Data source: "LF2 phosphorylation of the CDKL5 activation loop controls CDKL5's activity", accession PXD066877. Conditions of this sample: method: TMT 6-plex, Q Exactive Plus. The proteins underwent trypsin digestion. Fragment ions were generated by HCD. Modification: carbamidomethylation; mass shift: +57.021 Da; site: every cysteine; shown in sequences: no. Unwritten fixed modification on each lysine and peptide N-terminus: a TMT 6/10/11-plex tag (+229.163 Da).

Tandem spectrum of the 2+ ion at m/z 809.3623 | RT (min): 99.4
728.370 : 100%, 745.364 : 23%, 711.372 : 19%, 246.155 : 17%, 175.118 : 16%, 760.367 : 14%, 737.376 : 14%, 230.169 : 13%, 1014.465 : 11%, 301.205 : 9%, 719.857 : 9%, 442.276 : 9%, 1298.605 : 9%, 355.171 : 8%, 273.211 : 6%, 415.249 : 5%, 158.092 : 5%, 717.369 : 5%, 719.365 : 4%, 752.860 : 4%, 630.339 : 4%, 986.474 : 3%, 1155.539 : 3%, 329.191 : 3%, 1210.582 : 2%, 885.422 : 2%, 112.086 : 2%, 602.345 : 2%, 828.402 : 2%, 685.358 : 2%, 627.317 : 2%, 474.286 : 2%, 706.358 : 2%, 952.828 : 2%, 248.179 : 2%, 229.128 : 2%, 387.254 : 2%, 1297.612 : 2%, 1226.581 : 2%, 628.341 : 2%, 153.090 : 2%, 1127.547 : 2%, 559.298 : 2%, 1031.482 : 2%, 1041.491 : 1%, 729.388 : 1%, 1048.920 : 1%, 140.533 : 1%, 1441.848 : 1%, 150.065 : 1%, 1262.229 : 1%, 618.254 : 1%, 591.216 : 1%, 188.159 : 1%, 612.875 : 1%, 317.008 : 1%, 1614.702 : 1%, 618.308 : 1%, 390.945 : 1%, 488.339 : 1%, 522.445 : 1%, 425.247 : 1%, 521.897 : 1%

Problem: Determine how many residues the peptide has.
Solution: 13 residues in total.

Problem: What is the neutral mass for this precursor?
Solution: From (m/z − 1.00728) × 2 we get 1616.710 Da.

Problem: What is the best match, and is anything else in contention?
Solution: ANSGADM[Oxidation]GELT[Phospho]AR (confident, 99%)

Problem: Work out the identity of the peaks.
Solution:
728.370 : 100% [none], 745.364 : 23% [b6], 711.372 : 19% [none], 246.155 : 17% [y2], 175.118 : 16% [y1], 760.367 : 14% [p-H3PO4++], 737.376 : 14% [none], 230.169 : 13% [whole tag], 1014.465 : 11% [b9-CH4SO], 301.205 : 9% [b1], 719.857 : 9% [none], 442.276 : 9% [y4-H3PO4], 1298.605 : 9% [none], 355.171 : 8% [none], 273.211 : 6% [a1], 415.249 : 5% [b2], 158.092 : 5% [y1-NH3], 717.369 : 5% [a6], 719.365 : 4% [none], 752.860 : 4% [none], 630.339 : 4% [b5], 986.474 : 3% [none], 1155.539 : 3% [none], 329.191 : 3% [y3-H3PO4], 1210.582 : 2% [none], 885.422 : 2% [b8-CH4SO], 112.086 : 2% [imm R-NH3], 602.345 : 2% [a5], 828.402 : 2% [b7-CH4SO], 685.358 : 2% [none], 627.317 : 2% [none], 474.286 : 2% [a3], 706.358 : 2% [none], 952.828 : 2% [none], 248.179 : 2% [none], 229.128 : 2% [y2-NH3], 387.254 : 2% [a2], 1297.612 : 2% [none], 1226.581 : 2% [none], 628.341 : 2% [y6-H3PO4], 153.090 : 2% [none], 1127.547 : 2% [b10-CH4SO], 559.298 : 2% [b4], 1031.482 : 2% [none], 1041.491 : 1% [none], 729.388 : 1% [none], 1048.920 : 1% [none], 140.533 : 1% [none], 1441.848 : 1% [none], 150.065 : 1% [none], 1262.229 : 1% [none], 618.254 : 1% [none], 591.216 : 1% [none], 188.159 : 1% [none], 612.875 : 1% [none], 317.008 : 1% [none], 1614.702 : 1% [none], 618.308 : 1% [none], 390.945 : 1% [none], 488.339 : 1% [none], 522.445 : 1% [none], 425.247 : 1% [none], 521.897 : 1% [none]

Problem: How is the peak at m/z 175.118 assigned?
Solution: m/z 175.118 is y1: the last residue (R), charge 1+.

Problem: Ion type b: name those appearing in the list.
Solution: b1, b2, b4, b5 and b6.

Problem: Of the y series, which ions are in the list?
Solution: y1 and y2.